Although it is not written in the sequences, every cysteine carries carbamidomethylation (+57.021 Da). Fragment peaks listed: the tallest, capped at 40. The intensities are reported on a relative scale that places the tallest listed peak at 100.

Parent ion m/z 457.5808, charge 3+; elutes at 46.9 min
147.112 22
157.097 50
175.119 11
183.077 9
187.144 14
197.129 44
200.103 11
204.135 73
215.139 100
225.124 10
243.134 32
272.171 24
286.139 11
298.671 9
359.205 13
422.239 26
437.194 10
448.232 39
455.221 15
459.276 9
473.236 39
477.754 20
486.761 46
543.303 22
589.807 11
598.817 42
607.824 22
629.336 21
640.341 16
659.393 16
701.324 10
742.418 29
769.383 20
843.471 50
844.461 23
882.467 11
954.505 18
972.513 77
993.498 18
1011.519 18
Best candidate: GVEIETIRPGDGK
ID confidence: 0.99
Chemical formula: C58H99N17O21
Intensity explained: 74%
Bond coverage: 9 of 12
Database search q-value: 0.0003
Species: Ramazzottius varieornatus
Peak identities:
- 147.112: y1
- 157.097: b2
- 187.144: int(TI-CO)
- 197.129: int(TI-H2O)
- 204.135: y2
- 215.139: int(TI)
- 225.124: int(EI-H2O)
- 243.134: int(EI)
- 286.139: b3
- 422.239: y8(2+)
- 455.221: y5-H2O
- 473.236: y5
- 477.754: y9-H2O(2+)
- 486.761: y9(2+)
- 543.303: y10(2+)
- 598.817: y11-H2O(2+)
- 607.824: y11(2+)
- 629.336: y6
- 742.418: y7
- 843.471: y8
- 954.505: y9-H2O
- 972.513: y9

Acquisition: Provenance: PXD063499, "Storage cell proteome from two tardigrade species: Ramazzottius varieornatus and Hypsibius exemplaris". The study covers Ramazzottius varieornatus and Hypsibius exemplaris. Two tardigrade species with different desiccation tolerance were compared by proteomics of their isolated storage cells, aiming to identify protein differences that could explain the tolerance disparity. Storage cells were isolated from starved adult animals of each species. Conditions of this sample: material: storage cells; treatment: starved 48 h. Proteins were subjected to digestion with trypsin. Instrument used: Orbitrap Exploris 480. Fragmentation used: HCD.